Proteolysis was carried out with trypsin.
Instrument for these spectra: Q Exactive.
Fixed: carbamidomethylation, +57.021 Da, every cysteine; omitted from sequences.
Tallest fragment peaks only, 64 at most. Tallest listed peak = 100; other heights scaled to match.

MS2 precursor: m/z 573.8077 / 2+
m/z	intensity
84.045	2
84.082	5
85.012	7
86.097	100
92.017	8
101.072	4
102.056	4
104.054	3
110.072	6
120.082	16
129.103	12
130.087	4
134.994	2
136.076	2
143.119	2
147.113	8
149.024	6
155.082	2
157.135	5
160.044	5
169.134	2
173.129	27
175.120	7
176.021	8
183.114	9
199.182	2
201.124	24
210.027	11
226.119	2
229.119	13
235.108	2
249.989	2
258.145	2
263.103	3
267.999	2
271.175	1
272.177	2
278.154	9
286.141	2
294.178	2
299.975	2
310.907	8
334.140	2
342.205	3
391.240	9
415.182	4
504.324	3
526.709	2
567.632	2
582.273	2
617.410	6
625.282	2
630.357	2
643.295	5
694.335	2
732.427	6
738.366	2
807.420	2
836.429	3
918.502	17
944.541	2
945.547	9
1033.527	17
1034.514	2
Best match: LDGEDLLIMK
Assignment confidence: favoured, 70%
Alternatives: IDGEDLLIMK, outside chance, 30%
Measured neutral mass: 1145.601 Da
Peak identities, assuming the first: y1+ (147.113); y2+ (278.154); y3+ (391.240); y4+ (504.324); y5+ (617.410); y6+ (732.427); y8+ (918.502); y9+ (1033.527); b2+ (229.119); b3+ (286.141); b4+ (415.182); b6+ (643.295); y1-H2O+ (129.103); y1-NH3+ (130.087); b6-H2O+ (625.282); b7-H2O+ (738.366); a2+ (201.124); a3+ (258.145); internal DLL (342.205); Imm-E-H2O (84.045); Imm-K-NH3 (84.082); Imm-L/I (86.097); Imm-E (102.056); Imm-M (104.054)